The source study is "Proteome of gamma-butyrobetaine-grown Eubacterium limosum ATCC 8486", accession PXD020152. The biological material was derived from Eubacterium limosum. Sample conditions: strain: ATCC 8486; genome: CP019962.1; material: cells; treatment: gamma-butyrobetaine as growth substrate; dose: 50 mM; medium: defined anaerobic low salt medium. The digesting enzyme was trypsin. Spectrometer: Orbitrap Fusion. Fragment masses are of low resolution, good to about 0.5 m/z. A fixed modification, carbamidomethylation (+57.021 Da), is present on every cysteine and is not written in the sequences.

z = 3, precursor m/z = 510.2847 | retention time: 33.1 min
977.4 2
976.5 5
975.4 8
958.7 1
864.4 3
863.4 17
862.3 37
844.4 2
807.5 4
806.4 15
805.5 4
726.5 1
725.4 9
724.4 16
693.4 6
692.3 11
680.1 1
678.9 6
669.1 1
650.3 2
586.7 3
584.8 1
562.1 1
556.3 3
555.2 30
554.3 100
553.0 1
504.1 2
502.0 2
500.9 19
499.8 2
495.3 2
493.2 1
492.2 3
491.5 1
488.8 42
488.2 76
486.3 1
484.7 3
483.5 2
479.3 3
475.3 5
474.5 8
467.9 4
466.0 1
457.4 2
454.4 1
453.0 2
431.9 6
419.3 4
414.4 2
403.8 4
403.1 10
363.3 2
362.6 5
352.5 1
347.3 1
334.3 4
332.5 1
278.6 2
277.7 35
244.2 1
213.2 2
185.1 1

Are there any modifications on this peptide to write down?
Negative.

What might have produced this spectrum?
TALQDYLGLPVNPK [99%]

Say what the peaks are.
277.7 = y5 2+ | 334.3 = y6 2+ | 362.6 = y7 2+ | 403.1 = b7 2+ | 419.3 = y8 2+ | 431.9 = b8 2+ | 457.4 = y4 | 479.3 = b9-H2O 2+ | 488.2 = b9 2+ | 500.9 = y9 2+ | 554.3 = y5 | 555.2 = y5 13C | 650.3 = y6-NH3 | 678.9 = y12 2+ | 692.3 = b6 | 693.4 = b6 13C | 724.4 = y7 | 725.4 = y7 13C | 805.5 = b7 | 844.4 = b8-H2O | 862.3 = b8 | 863.4 = b8 13C | 975.4 = b9 | 976.5 = b9 13C

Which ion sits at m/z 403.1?
m/z 403.1, ion b7 2+, the first 7 residues (TALQDYL), charge 2+.

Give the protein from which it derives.
Glycogen synthase (glgA, A0AAC9QTK7), residues 276 to 289; the same sequence is also encoded elsewhere (other genes: 1).